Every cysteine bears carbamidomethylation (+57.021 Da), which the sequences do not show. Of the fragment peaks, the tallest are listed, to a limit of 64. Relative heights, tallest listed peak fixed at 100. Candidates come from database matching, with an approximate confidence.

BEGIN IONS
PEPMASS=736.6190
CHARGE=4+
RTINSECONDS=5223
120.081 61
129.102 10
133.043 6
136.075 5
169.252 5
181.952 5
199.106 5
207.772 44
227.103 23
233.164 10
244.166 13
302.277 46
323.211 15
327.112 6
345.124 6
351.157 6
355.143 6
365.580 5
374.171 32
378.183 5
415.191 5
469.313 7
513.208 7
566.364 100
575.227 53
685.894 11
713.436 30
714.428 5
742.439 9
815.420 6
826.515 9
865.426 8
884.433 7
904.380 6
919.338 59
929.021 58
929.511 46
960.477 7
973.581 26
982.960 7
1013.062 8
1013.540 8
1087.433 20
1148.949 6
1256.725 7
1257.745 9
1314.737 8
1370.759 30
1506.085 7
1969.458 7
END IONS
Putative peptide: YGPPCPSCPAPEFLGGPSVFLFPPKPK
Certainty: 0.99
Formula: C140H203N31O35S2
Error: -1.0 ppm
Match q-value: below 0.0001
Source protein: Immunoglobulin heavy constant gamma 4 (IGHG4, P01861)
Protein's organism: Homo sapiens
Neutral mass: 2942.447 Da
What each peak is:
mz,ion
244.166,y2
469.313,y4
566.364,y5
713.436,y6
826.515,y7
973.581,y8
1256.725,y11
1370.759,y13
685.894,y13^2
742.439,y14^2
929.021,y17^2
1013.062,y19^2
415.191,b4
575.227,b5
919.338,b8
1087.433,b10
129.102,y1-H2O
199.106,int PE-CO
227.103,int PE
327.112,int CPS-H2O
345.124,int CPS
355.143,int PPC
374.171,int PEF
513.208,int PSCPA
120.081,imm F
133.043,imm C(cam)
136.075,imm Y

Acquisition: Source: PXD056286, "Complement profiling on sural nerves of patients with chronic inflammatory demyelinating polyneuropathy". Organism: Homo sapiens. Experimental condition: material: sural nerve. Enzyme: trypsin. The fragmentation method was HCD, and the measurements were made on Q Exactive HF.